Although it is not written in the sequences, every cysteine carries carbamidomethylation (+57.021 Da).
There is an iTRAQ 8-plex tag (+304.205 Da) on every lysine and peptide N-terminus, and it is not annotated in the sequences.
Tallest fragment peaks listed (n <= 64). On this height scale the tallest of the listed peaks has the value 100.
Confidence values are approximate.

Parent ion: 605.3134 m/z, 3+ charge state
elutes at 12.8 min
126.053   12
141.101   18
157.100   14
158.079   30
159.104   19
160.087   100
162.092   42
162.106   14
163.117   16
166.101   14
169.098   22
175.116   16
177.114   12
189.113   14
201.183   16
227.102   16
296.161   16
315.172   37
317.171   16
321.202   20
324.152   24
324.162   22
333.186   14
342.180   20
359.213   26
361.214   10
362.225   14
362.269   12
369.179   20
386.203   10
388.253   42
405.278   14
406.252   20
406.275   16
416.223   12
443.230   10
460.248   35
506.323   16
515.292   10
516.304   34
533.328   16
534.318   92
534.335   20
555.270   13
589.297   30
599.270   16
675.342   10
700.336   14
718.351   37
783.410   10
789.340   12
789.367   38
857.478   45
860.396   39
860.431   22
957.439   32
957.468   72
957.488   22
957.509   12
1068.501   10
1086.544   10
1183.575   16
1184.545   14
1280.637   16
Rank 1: TQPPEPAAEETPSR
Match confidence: firm
Competing matches: none
Chemical formula: C70[13C]7H124N21[15N]O28 | Explained intensity: 38% | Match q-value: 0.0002 | Protein match: Protein ELYS (Ahctf1, Q8CJF7) | Species: Mus musculus | Neutral mass: 1812.918 Da
Peaks accounted for:
175.116  y1
342.180  y3-17
369.179  int(EPAA)
443.230  y4-17
460.248  y4
506.323  a2
516.304  b2-18
534.318  b2
589.297  y5
599.270  int(PAAEET)
700.336  y6-18
718.351  y6
789.367  y7
857.478  b5
860.396  y8
957.468  y9
1068.501  y10-18
1183.575  y11

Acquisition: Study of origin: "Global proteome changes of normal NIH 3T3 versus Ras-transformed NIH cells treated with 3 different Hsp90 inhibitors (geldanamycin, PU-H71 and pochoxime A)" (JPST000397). Sample from Mus musculus. The sample: material: cultured fibroblast cells; time: 24 h treatment; medium: DMEM with 10% fetal bovine serum; mixed in run: normal NIH-3T3 and Ras-transformed NIH-3T3 cells treated with vehicle (DMSO), geldanamycin, PU-H71 or pochoxime A. Proteins were proteolysed with trypsin. Tandem mass spectra were obtained on TripleTOF 5600.